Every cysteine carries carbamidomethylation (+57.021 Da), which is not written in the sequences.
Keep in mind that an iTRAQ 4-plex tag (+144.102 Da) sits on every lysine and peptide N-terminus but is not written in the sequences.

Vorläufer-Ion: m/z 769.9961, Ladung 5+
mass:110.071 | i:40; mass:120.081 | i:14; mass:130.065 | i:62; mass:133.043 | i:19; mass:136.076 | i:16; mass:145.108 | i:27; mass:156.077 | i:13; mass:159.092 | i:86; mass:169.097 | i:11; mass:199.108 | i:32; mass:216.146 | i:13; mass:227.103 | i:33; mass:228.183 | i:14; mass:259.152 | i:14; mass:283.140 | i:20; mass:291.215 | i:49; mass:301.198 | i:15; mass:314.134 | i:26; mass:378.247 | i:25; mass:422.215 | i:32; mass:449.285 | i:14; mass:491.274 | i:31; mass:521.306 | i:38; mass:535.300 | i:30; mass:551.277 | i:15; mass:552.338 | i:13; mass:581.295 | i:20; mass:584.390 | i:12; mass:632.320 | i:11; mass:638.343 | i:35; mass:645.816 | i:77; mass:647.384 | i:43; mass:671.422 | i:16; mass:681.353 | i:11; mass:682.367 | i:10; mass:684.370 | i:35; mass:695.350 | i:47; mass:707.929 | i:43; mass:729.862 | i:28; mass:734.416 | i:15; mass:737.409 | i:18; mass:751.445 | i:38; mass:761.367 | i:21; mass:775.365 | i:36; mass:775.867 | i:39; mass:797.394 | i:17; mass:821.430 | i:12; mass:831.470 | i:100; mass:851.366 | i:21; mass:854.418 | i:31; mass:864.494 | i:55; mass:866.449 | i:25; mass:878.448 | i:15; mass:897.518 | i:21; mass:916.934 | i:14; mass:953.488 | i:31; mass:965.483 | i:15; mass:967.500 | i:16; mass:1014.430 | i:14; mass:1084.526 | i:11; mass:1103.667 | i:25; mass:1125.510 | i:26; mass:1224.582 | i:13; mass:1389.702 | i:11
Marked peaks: y1 +K at 291.215, y2 +S at 378.247, y3 +A at 449.285, y5 +PT at 647.384, y6 +S at 734.416, y7 +P at 831.470, y8 +K at 1103.667, y8^2 at 552.338, y11^2 +PTI at 707.929, y12^2 +S at 751.445, y14^2 +PE at 864.494, b1 +A at 216.146, b3 +FQ at 491.274, b4 +F at 638.343, b5 +V at 737.409, b6 +E at 866.449, b7 +T at 967.500, b9^2 +HG at 581.295, b10^2 +E at 645.816, b11 +V at 1389.702, b11^2 at 695.350, b12^2 +C at 775.365, PA internal at 169.097, TP internal at 199.108, PE internal at 227.103, PAN internal at 283.140, PES internal at 314.134, PTIK internal at 584.390, immonium H at 110.071, immonium F at 120.081, immonium C(cam) at 133.043, immonium W at 159.092, tag ion at 145.108, b12^2 iso1 at 775.867
Sequence: AFQFVETHGEVCPANWTPESPTIKPSPTASK
Confidence in the match: very strong, 99%
PTMs: only the fixed ones; Chemical formula: C165[13C]9H265N42[15N]3O51S; Theoretical neutral mass: 3844.9460 Da; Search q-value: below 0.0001; Precursor neutral mass: 3844.944 Da; Order not fixed by the main ion series: F2-Q3, H8-G9, P13-T17, P18-E19, P21-I23, P27-T28

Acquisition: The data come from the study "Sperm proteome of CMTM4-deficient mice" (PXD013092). The origin of the sample is Mus musculus. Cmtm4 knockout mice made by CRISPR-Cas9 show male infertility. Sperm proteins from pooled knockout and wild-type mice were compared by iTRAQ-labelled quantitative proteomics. Sample conditions: material: sperm; itraq mix: Cmtm4 knockout and wild type. The peptides result from digestion with trypsin. Instrument used: Q Exactive.